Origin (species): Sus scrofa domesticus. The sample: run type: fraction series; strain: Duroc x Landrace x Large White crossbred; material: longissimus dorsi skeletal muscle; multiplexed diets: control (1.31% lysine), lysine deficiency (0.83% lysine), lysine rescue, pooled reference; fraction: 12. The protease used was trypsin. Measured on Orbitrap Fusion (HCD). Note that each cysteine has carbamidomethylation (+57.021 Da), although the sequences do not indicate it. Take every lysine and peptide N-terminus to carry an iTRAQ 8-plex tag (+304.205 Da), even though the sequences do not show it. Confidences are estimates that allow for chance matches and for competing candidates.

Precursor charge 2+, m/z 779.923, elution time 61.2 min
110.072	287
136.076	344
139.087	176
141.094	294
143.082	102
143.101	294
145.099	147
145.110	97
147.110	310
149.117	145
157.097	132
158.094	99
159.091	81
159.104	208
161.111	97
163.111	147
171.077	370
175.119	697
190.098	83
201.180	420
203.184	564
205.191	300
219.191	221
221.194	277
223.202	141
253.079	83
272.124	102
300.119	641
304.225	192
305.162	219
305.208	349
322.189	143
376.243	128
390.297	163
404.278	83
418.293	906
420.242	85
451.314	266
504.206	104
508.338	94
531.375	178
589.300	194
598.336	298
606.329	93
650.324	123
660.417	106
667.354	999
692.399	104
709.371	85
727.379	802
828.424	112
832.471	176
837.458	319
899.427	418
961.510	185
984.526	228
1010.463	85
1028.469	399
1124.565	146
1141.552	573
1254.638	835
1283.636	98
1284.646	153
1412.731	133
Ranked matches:
1) LIEGN[Deamidated]EYIFR: low
2) LLEGN[Deamidated]EYIFR: low
The sequence fits with Ile and with Leu.
Precursor neutral mass: 1557.831 Da
Fragment assignments (best match):
| m/z | ion |
|---|---|
| 136.08 | immonium Y |
| 158.09 | y1-NH3 |
| 175.12 | y1 |
| 305.16 | y2-NH3 |
| 322.19 | y2 |
| 390.30 | a1 |
| 418.29 | b1 |
| 531.38 | b2 |
| 598.34 | y4 |
| 660.42 | b3 |
| 709.37 | y5-H2O |
| 727.38 | y5 |
| 832.47 | b5 |
| 899.43 | y7 |
| 961.51 | b6 |
| 1010.46 | y8-H2O |
| 1028.47 | y8 |
| 1124.57 | b7 |
| 1141.55 | y9 |